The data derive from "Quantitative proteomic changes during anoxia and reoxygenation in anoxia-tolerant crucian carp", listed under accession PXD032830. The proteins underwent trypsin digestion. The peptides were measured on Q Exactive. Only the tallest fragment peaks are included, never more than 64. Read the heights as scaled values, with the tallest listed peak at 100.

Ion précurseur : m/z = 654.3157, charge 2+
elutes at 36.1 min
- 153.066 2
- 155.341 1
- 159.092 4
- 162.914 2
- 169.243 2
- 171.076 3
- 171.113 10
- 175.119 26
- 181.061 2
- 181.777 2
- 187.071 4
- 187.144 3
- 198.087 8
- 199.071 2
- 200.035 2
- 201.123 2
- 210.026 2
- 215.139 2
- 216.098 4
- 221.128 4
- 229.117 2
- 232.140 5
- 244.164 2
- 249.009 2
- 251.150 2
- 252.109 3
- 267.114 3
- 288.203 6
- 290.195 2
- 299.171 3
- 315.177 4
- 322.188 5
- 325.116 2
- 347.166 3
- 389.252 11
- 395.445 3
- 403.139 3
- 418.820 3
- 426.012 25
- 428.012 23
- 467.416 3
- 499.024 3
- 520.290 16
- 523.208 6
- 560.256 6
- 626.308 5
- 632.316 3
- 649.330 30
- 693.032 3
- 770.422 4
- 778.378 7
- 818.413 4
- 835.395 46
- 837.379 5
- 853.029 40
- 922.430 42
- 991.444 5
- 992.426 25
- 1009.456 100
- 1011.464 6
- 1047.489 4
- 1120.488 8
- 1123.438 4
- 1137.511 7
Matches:
- GIQSSGEEMTLR [99%]
PTMs: none
Calculated monoisotopic mass: 1306.6187 Da
Matched intensity: 63%
Cleavages seen: 10 of 11
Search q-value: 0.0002
Precursor neutral mass: 1306.617 Da
Order taken from the database: G1-I2
Fragment annotation:
- 171.113: b2
- 175.119: y1
- 187.071: internal GE
- 187.144: internal TL-CO
- 198.087: internal QS-H2O
- 215.139: internal TL
- 216.098: internal QS
- 288.203: y2
- 299.171: b3
- 389.252: y3
- 520.290: y4
- 560.256: y10-H2O++
- 649.330: y5
- 778.378: y6
- 835.395: y7
- 922.430: y8
- 991.444: y9-H2O
- 992.426: y9-NH3
- 1009.456: y9
- 1120.488: y10-NH3
- 1137.511: y10